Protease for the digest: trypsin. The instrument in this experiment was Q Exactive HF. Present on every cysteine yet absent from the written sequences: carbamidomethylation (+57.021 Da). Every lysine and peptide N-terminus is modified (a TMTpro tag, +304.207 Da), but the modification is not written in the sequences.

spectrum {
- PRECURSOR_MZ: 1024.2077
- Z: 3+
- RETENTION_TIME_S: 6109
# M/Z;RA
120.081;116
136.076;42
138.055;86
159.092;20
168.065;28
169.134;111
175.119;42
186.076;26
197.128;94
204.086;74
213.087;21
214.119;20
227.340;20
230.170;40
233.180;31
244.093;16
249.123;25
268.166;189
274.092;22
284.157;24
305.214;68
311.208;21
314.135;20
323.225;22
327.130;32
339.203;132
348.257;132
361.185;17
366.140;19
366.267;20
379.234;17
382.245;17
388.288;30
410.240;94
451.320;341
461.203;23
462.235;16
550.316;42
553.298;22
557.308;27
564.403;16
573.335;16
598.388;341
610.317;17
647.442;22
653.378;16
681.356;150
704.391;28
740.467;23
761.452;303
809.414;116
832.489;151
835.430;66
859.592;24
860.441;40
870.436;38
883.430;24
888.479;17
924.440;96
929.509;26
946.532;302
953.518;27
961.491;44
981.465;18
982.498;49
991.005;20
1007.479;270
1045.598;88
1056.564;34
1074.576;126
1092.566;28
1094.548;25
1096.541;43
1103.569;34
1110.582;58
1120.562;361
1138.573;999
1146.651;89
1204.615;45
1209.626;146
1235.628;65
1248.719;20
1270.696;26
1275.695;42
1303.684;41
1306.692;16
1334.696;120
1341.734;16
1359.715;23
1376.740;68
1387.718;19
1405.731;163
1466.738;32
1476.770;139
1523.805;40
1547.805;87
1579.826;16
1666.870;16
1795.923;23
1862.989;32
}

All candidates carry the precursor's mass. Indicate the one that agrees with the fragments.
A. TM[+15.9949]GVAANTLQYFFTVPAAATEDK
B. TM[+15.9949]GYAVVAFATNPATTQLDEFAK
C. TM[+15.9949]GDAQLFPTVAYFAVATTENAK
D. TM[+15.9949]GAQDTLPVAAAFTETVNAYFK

The peptide is TM[+15.9949]GAQDTLPVAAAFTETVNAYFK (D).

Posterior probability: 99%
Matched peaks:
- y1, 451.320
- y2, 598.388
- y3, 761.452
- y4, 832.489
- y5, 946.532
- y6, 1045.598
- y7, 1146.651
- y8, 1275.695
- y9, 1376.740
- y10, 1523.805
- b2, 553.298
- b3, 610.317
- b4, 681.356
- b5, 809.414
- b6, 924.440
- b8, 1138.573
- b9, 1235.628
- b10, 1334.696
- b11, 1405.731
- b12, 1476.770
- b13, 1547.805
- b15, 1795.923
- y5-NH3, 929.509
- y9-NH3, 1359.715
- y13-NH3++, 860.441
- b7-CH4SO, 961.491
- b7-H2O, 1007.479
- b8-CH4SO, 1074.576
- b8-H2O, 1120.562
- b10-CH4SO, 1270.696
- b11-CH4SO, 1341.734
- b11-H2O, 1387.718
- a8, 1110.582
- a10, 1306.692
- int. PV-CO, 169.134
- int. PV, 197.128
- int. VN, 214.119
- int. QD, 244.093
- int. FT, 249.123
- int. PVA, 268.166
- int. PVAA, 339.203
- int. AAAF, 361.185
- int. PVAAA, 410.240
- int. PVAAAF, 557.308
- imm. F, 120.081
- imm. Y, 136.076
- tag ion, 305.214